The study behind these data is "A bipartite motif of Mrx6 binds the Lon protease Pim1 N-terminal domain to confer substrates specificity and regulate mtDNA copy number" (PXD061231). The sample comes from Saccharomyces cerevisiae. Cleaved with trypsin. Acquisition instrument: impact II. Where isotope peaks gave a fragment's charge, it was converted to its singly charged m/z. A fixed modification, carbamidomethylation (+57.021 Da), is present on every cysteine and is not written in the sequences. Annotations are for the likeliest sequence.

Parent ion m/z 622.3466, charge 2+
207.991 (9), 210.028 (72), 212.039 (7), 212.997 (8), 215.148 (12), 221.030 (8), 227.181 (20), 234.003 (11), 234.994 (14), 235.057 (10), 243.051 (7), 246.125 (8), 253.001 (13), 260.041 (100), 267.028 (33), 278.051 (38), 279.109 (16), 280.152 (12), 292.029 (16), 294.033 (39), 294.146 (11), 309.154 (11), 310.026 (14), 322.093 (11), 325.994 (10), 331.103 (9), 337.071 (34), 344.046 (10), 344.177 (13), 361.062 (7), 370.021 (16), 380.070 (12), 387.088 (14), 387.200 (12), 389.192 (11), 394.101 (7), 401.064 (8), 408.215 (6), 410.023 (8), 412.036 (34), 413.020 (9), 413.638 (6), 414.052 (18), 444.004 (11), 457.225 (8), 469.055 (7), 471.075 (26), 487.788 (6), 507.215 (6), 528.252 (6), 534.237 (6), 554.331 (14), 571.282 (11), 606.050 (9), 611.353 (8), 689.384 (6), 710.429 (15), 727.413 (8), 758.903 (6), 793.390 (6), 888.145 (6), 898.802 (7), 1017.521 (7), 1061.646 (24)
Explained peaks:
554.331: y6
611.353: y7 +G
1017.521: y10 +CFV
Top hit: IICFVGPPGVGK - 90%
Chemical formula: C58H94N14O14S
Calculated monoisotopic mass: 1242.6795 Da
Mass error: -0.7 ppm
Bonds covered: 3 of 11
Protein's organism: Saccharomyces cerevisiae
Precursor neutral mass: 1242.679 Da
Order not shown by the fragments: C3-V5, P7-K12